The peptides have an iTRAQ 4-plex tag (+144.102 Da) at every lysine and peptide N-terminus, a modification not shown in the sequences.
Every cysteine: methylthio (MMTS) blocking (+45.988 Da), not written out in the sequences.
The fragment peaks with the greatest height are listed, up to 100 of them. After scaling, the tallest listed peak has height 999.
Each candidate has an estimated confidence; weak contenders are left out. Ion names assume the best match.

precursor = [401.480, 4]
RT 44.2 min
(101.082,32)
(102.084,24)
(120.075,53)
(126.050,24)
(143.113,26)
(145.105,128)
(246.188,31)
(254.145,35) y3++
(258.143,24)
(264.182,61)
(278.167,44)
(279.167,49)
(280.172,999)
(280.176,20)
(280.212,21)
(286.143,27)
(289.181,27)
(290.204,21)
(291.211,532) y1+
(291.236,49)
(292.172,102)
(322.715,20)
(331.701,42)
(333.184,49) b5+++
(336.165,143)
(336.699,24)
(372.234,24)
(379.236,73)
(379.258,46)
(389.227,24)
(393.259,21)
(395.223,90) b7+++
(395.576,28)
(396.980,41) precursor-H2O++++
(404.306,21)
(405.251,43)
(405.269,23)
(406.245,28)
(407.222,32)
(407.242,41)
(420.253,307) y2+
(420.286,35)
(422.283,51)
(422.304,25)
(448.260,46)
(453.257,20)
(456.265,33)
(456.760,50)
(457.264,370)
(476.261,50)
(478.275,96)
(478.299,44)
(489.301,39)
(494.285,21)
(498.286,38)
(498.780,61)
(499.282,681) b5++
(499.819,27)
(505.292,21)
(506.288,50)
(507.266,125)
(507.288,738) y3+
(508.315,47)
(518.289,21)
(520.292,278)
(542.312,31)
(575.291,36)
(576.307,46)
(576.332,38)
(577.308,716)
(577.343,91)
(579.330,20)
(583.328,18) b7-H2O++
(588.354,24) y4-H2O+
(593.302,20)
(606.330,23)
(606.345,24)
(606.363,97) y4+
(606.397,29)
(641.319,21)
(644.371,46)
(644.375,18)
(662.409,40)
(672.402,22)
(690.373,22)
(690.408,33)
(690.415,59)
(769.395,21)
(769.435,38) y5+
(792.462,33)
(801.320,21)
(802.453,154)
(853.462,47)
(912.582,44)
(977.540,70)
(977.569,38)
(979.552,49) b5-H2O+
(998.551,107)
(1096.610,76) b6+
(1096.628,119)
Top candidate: NM(+15.99)KRYVSEK
Match confidence: 95%
Backbone bonds with an ion: 5 of 8; Neutral mass: 1601.891 Da; Order not fixed by the main ion series: N1-R4

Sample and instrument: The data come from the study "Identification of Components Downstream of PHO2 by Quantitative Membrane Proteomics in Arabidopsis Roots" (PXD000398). The origin of the sample is Arabidopsis thaliana. Sample conditions: material: root; fraction: SCX fraction 48. The protease here was trypsin. Measured on TripleTOF 5600.